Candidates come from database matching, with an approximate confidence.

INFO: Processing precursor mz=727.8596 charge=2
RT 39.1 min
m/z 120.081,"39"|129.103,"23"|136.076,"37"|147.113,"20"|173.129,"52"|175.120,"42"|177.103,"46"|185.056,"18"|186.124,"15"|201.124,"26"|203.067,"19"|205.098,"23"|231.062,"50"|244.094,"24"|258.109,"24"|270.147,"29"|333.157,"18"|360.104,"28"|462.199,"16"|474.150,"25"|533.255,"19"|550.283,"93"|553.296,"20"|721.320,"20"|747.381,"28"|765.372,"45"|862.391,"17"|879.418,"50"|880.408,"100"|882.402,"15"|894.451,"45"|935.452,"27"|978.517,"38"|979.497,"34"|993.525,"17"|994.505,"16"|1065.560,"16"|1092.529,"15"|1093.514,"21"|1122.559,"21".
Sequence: GFQEVFGHGFTTK (confidence 99%)
Modifications: none | Molecular formula: C68H95N17O19 | Intensity explained: 26% | Backbone bonds with an ion: 7 of 12 | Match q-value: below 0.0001 | Order taken from the database: G1-F2, G7-H8, G9-T12
Assignments:
m/z 120.081,"39" imm(F)|129.103,"23" y1-H2O|136.076,"37" ?|147.113,"20" y1|173.129,"52" ?|175.120,"42" ?|177.103,"46" a2|185.056,"18" ?|186.124,"15" ?|201.124,"26" ?|203.067,"19" ?|205.098,"23" b2|231.062,"50" ?|244.094,"24" ?|258.109,"24" ?|270.147,"29" ?|333.157,"18" b3|360.104,"28" ?|462.199,"16" b4|474.150,"25" ?|533.255,"19" ?|550.283,"93" ?|553.296,"20" y5|721.320,"20" ?|747.381,"28" y7|765.372,"45" ?|862.391,"17" ?|879.418,"50" ?|880.408,"100" ?|882.402,"15" ?|894.451,"45" y8|935.452,"27" ?|978.517,"38" ?|979.497,"34" ?|993.525,"17" y9|994.505,"16" ?|1065.560,"16" ?|1092.529,"15" ?|1093.514,"21" ?|1122.559,"21" y10.
Likely interfering peptide: DDENVNSQPFMR/2 at m/z 726.31, with y1 at 175.120, b2 at 231.062, b3 at 360.104, b4 at 474.150, y4 at 550.283, y6 at 765.372, y7 at 879.418, y9 at 1092.529

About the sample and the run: Cleaved with trypsin. Which fragmentation method? HCD.